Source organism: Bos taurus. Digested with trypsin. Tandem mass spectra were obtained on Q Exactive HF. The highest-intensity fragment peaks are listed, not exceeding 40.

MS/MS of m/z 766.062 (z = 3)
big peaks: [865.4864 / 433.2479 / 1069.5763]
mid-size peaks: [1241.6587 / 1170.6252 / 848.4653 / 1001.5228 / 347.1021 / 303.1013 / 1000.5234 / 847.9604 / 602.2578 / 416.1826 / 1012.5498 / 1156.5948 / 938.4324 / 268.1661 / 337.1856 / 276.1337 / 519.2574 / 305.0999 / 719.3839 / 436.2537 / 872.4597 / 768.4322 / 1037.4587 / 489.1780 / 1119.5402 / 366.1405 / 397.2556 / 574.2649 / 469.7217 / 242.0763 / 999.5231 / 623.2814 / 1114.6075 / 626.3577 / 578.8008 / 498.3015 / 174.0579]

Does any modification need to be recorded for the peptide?
Yes, namely propionamide on C4.

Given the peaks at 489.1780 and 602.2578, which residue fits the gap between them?
The gap amounts to 113.0798; the matching residue is leucine or isoleucine (L/I) at residue mass 113.0841.

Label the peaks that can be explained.
397.2556 y3; 498.3015 y4; 626.3577 y5; 768.4322 y7; 865.4864 y8; 433.2479 y8 2+; 1012.5498 y9; 1069.5763 y10; 1170.6252 y11; 1241.6587 y12; 847.9604 y17 2+; 489.1780 b5; 602.2578 b6; 848.4653 y8-NH3; 938.4324 b10-H2O; 574.2649 a6; 268.1661 internal PVA; 347.1021 internal GC[Propionamide]D

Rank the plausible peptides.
{"AAGC[Propionamide]DIPVASVATGFPAAQTHLK": "firm, 99%"}

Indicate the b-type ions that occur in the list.
b5 and b6.

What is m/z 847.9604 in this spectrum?
Ion: y17 2+. m/z: 847.9604. Corresponds to the last 17 residues (PVASVATGFPAAQTHLK), charge 2+.

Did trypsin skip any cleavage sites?
None.

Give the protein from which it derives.
Deoxyribose-phosphate aldolase (DERA, Q3T0V9), residues 115 to 137.